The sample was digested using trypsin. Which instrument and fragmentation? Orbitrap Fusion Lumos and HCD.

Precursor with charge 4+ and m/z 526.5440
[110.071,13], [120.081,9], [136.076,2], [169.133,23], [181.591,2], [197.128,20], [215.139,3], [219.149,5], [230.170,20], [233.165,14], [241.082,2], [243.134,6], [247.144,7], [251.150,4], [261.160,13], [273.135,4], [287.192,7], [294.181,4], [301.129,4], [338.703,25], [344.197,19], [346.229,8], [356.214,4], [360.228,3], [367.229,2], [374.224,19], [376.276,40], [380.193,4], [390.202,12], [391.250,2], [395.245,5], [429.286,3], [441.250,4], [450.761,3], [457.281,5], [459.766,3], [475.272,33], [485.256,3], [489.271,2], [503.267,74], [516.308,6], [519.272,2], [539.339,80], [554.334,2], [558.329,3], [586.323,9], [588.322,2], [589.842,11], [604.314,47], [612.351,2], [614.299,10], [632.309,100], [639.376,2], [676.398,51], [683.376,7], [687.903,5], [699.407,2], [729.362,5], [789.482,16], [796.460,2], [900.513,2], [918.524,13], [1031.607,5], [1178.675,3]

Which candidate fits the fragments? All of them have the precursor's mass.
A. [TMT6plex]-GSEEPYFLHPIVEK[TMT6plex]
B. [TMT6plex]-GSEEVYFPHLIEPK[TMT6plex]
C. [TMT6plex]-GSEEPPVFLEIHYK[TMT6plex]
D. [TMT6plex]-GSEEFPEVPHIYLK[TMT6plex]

C, i.e. [TMT6plex]-GSEEPPVFLEIHYK[TMT6plex].

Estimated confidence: 99%
Interpreted peaks:
376.276 → y1+
539.339 → y2+
676.398 → y3+
338.703 → y3++
789.482 → y4+
395.245 → y4++
918.524 → y5+
459.766 → y5++
1031.607 → y6+
516.308 → y6++
1178.675 → y7+
589.842 → y7++
639.376 → y8++
687.903 → y9++
287.192 → b1+
374.224 → b2+
503.267 → b3+
632.309 → b4+
729.362 → b5+
900.513 → y5-H2O+
450.761 → y5-H2O++
356.214 → b2-H2O+
485.256 → b3-H2O+
614.299 → b4-H2O+
346.229 → a2+
475.272 → a3+
604.314 → a4+
169.133 → internal PV-CO
197.128 → internal PV
215.139 → internal LE-CO
219.149 → internal VF-CO
233.165 → internal FL-CO
243.134 → internal LE
247.144 → internal VF
251.150 → internal IH
261.160 → internal FL
273.135 → internal HY-CO
294.181 → internal PPV
301.129 → internal HY
344.197 → internal PVF
360.228 → internal VFL
380.193 → internal EIH
390.202 → internal FLE
441.250 → internal PPVF
457.281 → internal PVFL
489.271 → internal VFLE
554.334 → internal PPVFL
586.323 → internal PVFLE
683.376 → internal PPVFLE
699.407 → internal PVFLEI
110.071 → immonium H
120.081 → immonium F
136.076 → immonium Y
230.170 → whole tag